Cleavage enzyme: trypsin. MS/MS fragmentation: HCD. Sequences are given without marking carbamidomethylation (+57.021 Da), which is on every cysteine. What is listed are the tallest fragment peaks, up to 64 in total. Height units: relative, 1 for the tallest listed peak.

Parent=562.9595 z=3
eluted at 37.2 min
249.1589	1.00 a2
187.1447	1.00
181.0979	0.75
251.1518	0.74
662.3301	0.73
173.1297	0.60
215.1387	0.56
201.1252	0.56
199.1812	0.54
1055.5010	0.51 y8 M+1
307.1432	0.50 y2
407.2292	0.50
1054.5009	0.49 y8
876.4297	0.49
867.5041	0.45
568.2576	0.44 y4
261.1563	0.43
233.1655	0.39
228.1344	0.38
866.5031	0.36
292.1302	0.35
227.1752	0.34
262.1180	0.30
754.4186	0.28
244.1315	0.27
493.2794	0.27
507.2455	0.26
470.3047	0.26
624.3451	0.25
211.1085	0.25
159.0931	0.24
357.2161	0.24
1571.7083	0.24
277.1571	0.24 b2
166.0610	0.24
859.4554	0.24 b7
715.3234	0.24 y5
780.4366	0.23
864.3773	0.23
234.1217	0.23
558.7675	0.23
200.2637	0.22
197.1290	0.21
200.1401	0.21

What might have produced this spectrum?
YIDKLPELFNFCK
Certainty: 0.99
Other contenders: nothing close

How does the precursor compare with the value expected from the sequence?
A theoretical m/z of 562.9568 puts the error at +4.7 ppm.

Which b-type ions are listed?
b2 and b7.

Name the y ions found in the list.
y2, y4, y5 and y8.

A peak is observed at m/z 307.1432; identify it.
That's y2 at m/z 307.1432, in other words the last 2 residues (CK), charge 1+.